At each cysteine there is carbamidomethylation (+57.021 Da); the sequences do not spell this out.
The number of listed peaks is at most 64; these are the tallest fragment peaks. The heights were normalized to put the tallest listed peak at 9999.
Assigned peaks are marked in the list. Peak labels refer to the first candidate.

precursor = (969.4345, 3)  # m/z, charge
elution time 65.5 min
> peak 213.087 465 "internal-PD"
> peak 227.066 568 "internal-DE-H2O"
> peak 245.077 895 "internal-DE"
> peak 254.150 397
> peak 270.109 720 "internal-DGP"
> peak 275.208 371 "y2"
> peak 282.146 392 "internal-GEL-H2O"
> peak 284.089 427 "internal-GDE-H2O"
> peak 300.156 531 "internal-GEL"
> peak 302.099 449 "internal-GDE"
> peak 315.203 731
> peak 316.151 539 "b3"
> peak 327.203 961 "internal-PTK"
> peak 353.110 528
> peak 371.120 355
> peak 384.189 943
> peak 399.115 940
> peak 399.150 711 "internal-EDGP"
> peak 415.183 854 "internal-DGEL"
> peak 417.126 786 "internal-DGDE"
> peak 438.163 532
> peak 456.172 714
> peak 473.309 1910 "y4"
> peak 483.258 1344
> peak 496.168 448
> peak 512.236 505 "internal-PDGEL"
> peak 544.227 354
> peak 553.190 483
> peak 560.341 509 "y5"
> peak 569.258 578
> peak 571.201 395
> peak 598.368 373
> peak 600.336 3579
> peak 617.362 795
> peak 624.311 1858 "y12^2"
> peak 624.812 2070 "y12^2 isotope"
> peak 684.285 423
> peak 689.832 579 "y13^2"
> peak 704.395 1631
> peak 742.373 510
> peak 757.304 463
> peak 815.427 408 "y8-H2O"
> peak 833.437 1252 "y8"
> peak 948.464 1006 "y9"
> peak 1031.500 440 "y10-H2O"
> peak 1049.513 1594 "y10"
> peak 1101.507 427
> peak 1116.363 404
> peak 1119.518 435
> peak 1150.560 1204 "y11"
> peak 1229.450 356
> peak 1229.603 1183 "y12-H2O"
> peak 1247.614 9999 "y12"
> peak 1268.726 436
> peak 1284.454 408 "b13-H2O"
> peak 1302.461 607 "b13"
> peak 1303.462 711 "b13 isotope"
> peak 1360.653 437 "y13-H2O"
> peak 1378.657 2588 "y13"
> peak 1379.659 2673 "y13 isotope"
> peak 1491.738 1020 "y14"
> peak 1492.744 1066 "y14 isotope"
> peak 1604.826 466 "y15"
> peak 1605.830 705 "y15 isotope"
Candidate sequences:
1) SIDDGDEDGPDGELLMPTTDGSESPTKK - strong
Mods: none
Elemental formula: C118H188N30O53S
Monoisotopic mass: 2905.2659 Da
Precursor mass error: +5.4 ppm
Explained intensity: 70%
Cleavages seen: 12 of 27
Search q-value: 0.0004

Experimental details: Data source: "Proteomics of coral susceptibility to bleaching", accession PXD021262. Recorded for this sample: organism: Montipora capitata; material: coral tissue and skeletal matrix. Proteins were proteolysed with trypsin. Tandem mass spectra were obtained on Q Exactive by means of HCD fragmentation.